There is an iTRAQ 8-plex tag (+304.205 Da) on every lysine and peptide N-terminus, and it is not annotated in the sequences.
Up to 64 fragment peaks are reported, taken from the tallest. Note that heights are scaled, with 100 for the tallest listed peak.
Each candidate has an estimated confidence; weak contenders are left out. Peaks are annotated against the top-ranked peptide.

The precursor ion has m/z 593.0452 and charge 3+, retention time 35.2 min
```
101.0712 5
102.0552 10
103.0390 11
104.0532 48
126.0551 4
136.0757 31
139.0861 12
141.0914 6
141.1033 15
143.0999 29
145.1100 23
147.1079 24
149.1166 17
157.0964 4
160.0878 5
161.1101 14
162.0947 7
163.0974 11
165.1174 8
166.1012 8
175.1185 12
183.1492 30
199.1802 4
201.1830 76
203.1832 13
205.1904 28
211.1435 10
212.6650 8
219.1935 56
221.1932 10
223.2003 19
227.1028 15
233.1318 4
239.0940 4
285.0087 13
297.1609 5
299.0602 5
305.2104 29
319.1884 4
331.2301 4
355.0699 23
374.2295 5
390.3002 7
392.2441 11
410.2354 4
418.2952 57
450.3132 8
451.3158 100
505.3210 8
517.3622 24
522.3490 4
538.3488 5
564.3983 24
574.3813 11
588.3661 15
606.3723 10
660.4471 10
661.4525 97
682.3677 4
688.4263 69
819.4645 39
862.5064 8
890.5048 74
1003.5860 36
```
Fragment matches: 451.3158 [y(1) +K], 564.3983 [y(2) +L], 661.4525 [y(3) +P], 331.2301 [y(3) 2+], 418.2952 [b(1) +L], 517.3622 [b(2) +V], 574.3813 [b(3) +G], 688.4263 [b(4) +N], 819.4645 [b(5) +M], 890.5048 [b(6) +A], 1003.5860 [b(7) +L], 390.3002 [a(1)], 862.5064 [a(6)], 157.0964 [int VG], 183.1492 [int LP-CO], 211.1435 [int LP], 104.0532 [imm(M)], 305.2104 [whole tag]
Candidate: LVGNMALLPLK, 99%
Mods: only the fixed ones
Molecular formula: C68[13C]14H145N19[15N]2O19S
Precursor error: -1.1 ppm
Share of listed intensity explained: 52%
Measured neutral mass: 1776.114 Da
Order not shown by the fragments: none

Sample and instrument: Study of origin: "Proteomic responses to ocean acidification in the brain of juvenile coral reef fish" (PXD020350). The sample derives from Acanthochromis polyacanthus. Experimental condition: material: whole brain; time: juvenile, 5 weeks old; extract: protein, tryptic peptides, SCX fractionated; mixed channels: control and elevated CO2 (short-term, long-term, inter-generational) for sensitive and tolerant parental phenotypes. Protease used: trypsin. The mass spectrometer was Q Exactive HF.